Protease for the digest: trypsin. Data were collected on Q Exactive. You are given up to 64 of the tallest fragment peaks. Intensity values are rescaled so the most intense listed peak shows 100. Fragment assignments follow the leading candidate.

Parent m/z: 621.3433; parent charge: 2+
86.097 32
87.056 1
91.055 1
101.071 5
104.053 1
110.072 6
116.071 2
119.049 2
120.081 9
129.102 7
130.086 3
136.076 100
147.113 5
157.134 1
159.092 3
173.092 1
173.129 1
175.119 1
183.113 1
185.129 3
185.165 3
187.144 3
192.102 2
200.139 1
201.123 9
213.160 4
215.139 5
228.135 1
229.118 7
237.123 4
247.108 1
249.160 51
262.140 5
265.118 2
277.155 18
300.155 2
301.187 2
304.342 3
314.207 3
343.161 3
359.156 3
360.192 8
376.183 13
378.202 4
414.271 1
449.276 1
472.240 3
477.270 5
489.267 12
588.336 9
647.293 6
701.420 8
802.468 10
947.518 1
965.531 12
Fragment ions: 147.11 -> y1; 262.14 -> y2; 376.18 -> y3; 489.27 -> y4; 588.34 -> y5; 701.42 -> y6; 802.47 -> y7; 965.53 -> y8; 277.16 -> b2; 129.10 -> y1-H2O; 130.09 -> y1-NH3; 359.16 -> y3-NH3; 472.24 -> y4-NH3; 947.52 -> y8-H2O; 249.16 -> a2; 185.17 -> internal LV-CO; 187.14 -> internal TL-CO; 200.14 -> internal IN-CO; 213.16 -> internal LV; 215.14 -> internal TL; 228.14 -> internal IN; 237.12 -> internal YT-CO; 247.11 -> internal YT-H2O; 265.12 -> internal YT; 314.21 -> internal TLV; 343.16 -> internal IND; 360.19 -> internal LYT-H2O; 378.20 -> internal LYT; 477.27 -> internal YTLV; 86.10 -> immonium L/I; 87.06 -> immonium N; 136.08 -> immonium Y
ID: YLYTLVINDK
Est. probability: 99%
Competing matches: n/a
Elemental formula: C59H92N12O17 | Precursor mass error: +1.4 ppm | Explained intensity: 82% | Backbone bonds with an ion: 8 of 9 | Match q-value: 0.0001 | Order not fixed by the main ion series: Y1-L2